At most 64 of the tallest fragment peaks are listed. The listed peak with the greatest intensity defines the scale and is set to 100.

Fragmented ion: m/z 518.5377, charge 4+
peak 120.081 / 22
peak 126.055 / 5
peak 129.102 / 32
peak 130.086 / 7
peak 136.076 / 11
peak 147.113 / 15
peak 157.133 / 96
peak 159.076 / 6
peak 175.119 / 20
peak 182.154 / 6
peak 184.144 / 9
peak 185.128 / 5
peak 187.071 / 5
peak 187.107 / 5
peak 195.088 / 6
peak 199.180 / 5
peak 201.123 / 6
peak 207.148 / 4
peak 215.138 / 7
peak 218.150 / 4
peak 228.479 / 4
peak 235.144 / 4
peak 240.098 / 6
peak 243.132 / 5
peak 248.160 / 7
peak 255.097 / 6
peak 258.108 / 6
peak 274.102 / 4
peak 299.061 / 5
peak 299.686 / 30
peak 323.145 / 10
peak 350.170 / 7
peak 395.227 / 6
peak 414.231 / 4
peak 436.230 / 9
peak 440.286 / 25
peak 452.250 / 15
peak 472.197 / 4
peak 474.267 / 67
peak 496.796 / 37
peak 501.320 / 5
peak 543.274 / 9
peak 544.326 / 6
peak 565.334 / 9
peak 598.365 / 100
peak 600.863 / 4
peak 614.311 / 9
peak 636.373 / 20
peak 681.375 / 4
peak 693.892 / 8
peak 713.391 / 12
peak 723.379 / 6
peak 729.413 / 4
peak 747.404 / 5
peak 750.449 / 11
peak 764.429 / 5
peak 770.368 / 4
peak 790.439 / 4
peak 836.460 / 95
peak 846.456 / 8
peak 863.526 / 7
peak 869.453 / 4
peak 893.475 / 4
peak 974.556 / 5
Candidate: KAGIEVQEIKEAEAVVETK [0.90]
Formula: C90H155N23O32; Precursor error: +0.4 ppm; Bonds covered: 5 of 18; Taxon: Homo sapiens; Observed mass: 2070.122 Da
What each peak is:
147.113,y1
248.160,y2
846.456,y8
598.365,b6
299.686,b6++
713.391,b13++
129.102,y1-H2O
130.086,y1-NH3
120.081,b3-H2O++

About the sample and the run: Biological source: Homo sapiens. Experimental condition: strain: HEK-293T; material: nuclear extract; extract: mNeonGreen-Trap immunoprecipitation. The sample was digested using trypsin. The measurements used Orbitrap Exploris 480 as the mass spectrometer and HCD for fragmentation.